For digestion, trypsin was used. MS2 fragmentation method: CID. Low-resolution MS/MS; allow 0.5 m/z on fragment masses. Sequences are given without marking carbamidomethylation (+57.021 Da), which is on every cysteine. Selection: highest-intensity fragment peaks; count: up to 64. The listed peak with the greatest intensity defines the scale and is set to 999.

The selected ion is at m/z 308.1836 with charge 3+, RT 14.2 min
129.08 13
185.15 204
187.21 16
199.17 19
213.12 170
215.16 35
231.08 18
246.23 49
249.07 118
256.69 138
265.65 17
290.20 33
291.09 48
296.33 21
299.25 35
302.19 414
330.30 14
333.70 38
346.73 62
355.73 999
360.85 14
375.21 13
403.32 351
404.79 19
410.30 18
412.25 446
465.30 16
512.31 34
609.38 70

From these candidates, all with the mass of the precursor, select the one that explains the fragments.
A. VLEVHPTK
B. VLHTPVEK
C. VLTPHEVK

Candidate C, VLTPHEVK.

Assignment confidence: 99%
What each peak is:
  185.15 a2
  213.12 b2
  246.23 y2
  256.69 y4 2+
  302.19 parent-H2O 3+
  346.73 y6-H2O 2+
  355.73 y6 2+
  403.32 y7-H2O 2+
  412.25 y7 2+
  512.31 y4
  609.38 y5